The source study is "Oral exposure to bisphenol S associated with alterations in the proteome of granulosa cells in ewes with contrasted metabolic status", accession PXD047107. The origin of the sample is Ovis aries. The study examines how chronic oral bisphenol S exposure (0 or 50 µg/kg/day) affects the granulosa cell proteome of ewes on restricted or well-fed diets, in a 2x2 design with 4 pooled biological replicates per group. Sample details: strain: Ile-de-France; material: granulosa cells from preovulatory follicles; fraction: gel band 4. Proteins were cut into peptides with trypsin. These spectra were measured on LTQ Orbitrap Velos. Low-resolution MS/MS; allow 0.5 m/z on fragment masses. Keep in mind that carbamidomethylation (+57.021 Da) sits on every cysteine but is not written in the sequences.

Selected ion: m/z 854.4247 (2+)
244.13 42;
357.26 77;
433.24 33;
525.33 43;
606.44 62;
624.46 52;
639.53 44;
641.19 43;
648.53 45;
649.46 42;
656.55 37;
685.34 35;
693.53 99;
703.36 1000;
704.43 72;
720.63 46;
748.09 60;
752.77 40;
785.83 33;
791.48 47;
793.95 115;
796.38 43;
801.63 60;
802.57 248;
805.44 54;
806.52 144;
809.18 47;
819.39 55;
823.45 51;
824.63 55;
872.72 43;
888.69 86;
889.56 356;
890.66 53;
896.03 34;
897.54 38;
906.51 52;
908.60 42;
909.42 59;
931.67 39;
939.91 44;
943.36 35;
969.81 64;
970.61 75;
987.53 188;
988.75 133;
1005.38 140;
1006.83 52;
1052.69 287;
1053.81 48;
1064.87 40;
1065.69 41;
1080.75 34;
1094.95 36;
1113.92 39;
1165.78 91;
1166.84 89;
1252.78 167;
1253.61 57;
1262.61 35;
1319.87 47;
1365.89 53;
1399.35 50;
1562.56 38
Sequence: VNELSLYSVPEDQSK
Assignment confidence: 0.99
Molecular formula: C74H118N18O28
Calculated mass: 1706.8363 Da
Precursor mass error: -0.8 ppm
Explained intensity: 56%
Bond coverage: 9 of 14
Labelled peaks: 525.33 [b(5)-H2O]; 606.44 [y(5)]; 639.53 [b(6)-NH3]; 656.55 [b(6)]; 703.36 [y(6)]; 704.43 [y(6) iso1]; 748.09 [y(13)^2]; 801.63 [b(7)-H2O]; 802.57 [y(7)]; 888.69 [b(8)-H2O]; 889.56 [y(8)]; 890.66 [y(8) iso1]; 906.51 [b(8)]; 987.53 [b(9)-H2O]; 1052.69 [y(9)]; 1053.81 [y(9) iso1]; 1165.78 [y(10)]; 1252.78 [y(11)]; 1253.61 [y(11) iso1]; 1365.89 [y(12)]